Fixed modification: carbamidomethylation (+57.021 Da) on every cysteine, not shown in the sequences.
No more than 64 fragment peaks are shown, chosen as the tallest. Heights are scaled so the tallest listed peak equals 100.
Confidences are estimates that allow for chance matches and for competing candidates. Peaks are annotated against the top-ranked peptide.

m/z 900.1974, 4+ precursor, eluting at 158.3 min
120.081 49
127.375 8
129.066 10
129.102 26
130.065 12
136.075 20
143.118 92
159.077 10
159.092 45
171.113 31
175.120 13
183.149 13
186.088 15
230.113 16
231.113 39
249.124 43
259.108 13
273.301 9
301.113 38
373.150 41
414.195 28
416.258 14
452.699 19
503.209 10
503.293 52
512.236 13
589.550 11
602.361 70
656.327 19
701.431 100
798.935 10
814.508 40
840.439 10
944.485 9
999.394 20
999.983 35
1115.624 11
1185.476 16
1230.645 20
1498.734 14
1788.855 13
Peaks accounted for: 175.12 -> y1 +R; 416.26 -> y3 +QL; 503.29 -> y4 +S; 602.36 -> y5 +V; 701.43 -> y6 +V; 814.51 -> y7 +I; 1115.62 -> y9 +DW; 1230.65 -> y10 +D; 1788.86 -> y15; 999.98 -> y17 2+ +PL; 301.11 -> b3 +DGQ; 414.20 -> b4 +I; 656.33 -> b6 +LE; 840.44 -> b8 +LA; 143.12 -> int. LG-CO; 171.11 -> int. LG; 186.09 -> int. GQ; 230.11 -> int. TQ; 512.24 -> int. PLGED; 159.09 -> imm W
Rank 1: DGQILELADSTQTQVPLGEDEQDDWIVVSQLR
Probability correct: 0.90
Close rivals: none found
Modified residues: none | Chemical formula: C154H245N41O58 | Monoisotopic mass: 3596.7482 Da | Mass error: +3.4 ppm | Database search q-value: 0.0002 | From protein: Tyrosine-protein kinase receptor UFO (AXL, P30530) | Location: 72-103 | Taxon: Homo sapiens | Precursor neutral mass: 3596.760 Da

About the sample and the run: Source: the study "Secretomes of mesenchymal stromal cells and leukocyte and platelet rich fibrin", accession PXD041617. The sample was sourced from Homo sapiens. The study compares the secreted proteome of human bone marrow mesenchymal stromal cells with that of leukocyte- and platelet-rich fibrin, an established growth-factor therapy, in the context of wound healing and regeneration. Conditioned media from three donors per group were analysed by label-free quantitative proteomics, with an additional pooled sample per group. Conditions of this sample: material: L-PRF conditioned medium; extract: conditioned medium, 3 kDa ultrafiltration. Proteolytic enzyme: trypsin. Recorded with HCD fragmentation (instrument: LTQ Orbitrap Elite).